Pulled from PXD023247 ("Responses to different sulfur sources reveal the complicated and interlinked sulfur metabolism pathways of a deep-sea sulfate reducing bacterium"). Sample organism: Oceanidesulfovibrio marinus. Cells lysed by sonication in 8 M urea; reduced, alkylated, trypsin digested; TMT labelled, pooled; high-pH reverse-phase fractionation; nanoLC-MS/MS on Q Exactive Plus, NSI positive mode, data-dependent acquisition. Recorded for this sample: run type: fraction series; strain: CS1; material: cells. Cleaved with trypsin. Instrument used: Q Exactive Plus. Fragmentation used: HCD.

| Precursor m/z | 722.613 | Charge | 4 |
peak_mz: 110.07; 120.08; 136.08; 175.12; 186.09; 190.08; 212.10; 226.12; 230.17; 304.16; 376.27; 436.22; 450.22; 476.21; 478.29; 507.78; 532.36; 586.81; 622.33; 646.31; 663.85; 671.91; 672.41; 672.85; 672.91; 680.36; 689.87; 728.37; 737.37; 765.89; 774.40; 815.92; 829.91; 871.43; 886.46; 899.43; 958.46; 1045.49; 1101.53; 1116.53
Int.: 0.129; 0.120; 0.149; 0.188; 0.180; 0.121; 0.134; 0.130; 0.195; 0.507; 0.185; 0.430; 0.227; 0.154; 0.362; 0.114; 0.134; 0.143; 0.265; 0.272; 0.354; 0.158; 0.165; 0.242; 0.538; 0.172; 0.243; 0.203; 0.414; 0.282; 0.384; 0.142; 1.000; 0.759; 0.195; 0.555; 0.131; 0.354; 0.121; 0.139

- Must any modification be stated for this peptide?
  Yep: a TMT 6/10/11-plex tag on the N-terminus.

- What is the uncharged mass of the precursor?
  In daltons, 2886.423, from (m/z − 1.00728) × 4.

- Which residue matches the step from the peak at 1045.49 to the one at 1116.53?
  Difference 71.04, in line with alanine (A) (residue mass 71.04).

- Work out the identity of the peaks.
  175.12 y1, 304.16 y2, 476.21 y4, 646.31 y6, 871.43 y8, 436.22 y8 2+, 958.46 y9, 1045.49 y10, 1116.53 y11, 586.81 b8 2+, 622.33 b9 2+, 672.85 b10 2+, 737.37 b11 2+, 765.89 b12 2+, 829.91 b13 2+, 886.46 b14 2+, 663.85 b10-H2O 2+, 728.37 b11-H2O 2+, 186.09 internal-GQ, 226.12 internal-PQ, 110.07 imm H, 136.08 imm Y, 230.17 intact tag

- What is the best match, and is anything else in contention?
  [+229.1629]-YLTALHEDATEGQLASSPQGLGDER [0.99]

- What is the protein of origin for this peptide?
  CoB--CoM heterodisulfide reductase iron-sulfur subunit A family protein (DQK91_16370, A0A6P1ZHA7), residues 423 to 447.

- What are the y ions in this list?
  y1, y2, y4, y6, y8, y9, y10 and y11.

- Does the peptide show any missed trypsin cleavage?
  No missed sites.

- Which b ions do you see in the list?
  b8, b9, b10, b11, b12, b13 and b14.